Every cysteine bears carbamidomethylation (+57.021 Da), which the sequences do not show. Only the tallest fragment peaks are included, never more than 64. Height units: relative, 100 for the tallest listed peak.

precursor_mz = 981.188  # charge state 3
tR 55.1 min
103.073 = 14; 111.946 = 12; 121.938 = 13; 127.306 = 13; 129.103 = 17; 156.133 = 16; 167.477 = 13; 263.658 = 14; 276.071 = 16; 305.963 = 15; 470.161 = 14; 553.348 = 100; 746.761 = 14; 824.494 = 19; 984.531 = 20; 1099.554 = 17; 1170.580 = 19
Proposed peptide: VTLEYRPVIDKTLNEADCATVPPAIR
Reliability: tentative
Next best: none in contention
Measured neutral mass: 2940.542 Da
Peaks accounted for:
553.35: y5
824.49: y8
984.53: y9
1099.55: y10
1170.58: y11

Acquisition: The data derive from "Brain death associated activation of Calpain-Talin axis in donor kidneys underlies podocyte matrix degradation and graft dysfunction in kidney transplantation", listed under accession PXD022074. Derived from Homo sapiens. Sample details: run type: fraction series; material: kidney cortex biopsy, pooled; fraction: gel slice 11. Proteins were cut into peptides with trypsin. What were the spectra measured on? Q Exactive HF.